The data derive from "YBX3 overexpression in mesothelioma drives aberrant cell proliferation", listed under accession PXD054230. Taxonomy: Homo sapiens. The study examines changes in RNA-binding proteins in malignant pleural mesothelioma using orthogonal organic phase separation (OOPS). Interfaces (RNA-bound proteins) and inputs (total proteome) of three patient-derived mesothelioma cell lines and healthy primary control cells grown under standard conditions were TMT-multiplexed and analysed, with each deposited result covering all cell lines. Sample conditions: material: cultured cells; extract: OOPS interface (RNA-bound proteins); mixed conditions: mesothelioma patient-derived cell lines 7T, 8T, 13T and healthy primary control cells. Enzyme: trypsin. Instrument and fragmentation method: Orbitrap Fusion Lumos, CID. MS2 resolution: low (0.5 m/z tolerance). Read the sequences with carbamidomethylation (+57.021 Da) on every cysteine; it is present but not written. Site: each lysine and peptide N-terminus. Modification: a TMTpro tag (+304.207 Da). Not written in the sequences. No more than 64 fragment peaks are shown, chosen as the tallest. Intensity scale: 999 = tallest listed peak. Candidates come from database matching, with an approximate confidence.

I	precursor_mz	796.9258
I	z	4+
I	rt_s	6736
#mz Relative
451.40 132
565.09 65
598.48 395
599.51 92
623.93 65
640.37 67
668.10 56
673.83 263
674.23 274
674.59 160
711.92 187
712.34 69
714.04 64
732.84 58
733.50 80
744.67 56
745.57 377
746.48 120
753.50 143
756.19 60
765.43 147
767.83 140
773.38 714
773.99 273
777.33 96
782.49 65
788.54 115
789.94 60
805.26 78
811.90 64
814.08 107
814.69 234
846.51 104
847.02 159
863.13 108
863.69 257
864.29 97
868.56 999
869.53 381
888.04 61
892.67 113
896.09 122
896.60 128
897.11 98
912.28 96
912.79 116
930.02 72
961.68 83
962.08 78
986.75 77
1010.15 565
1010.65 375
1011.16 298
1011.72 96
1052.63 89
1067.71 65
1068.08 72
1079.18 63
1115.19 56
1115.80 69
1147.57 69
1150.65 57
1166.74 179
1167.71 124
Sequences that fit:
1) AYTIDPSNPMVLNHLANHFFFK (99%)
Modified residues: only the fixed ones | Molecular formula: C137[13C]14H224N32[15N]4O37S | Share of listed intensity explained: 48% | Source protein: RNA polymerase-associated protein CTR9 homolog (CTR9, Q6PD62) | Organism: Homo sapiens | Order taken from the database: A1-T3, P6-S7, L12-H18
Peaks accounted for:
| m/z | ion |
|---|---|
| 451.40 | y1 |
| 598.48 | y2 |
| 745.57 | y3 |
| 892.67 | y4 |
| 846.51 | y11++ |
| 896.09 | y12++ |
| 961.68 | y13++ |
| 1010.15 | y14++ |
| 773.38 | y17+++ |
| 640.37 | b3 |
| 753.50 | b4 |
| 868.56 | b5 |
| 1052.63 | b7 |
| 1166.74 | b8 |
| 765.43 | b18+++ |
| 599.51 | y2 13C |
| 746.48 | y3 13C |
| 869.53 | b5 13C |
| 1167.71 | b8 13C |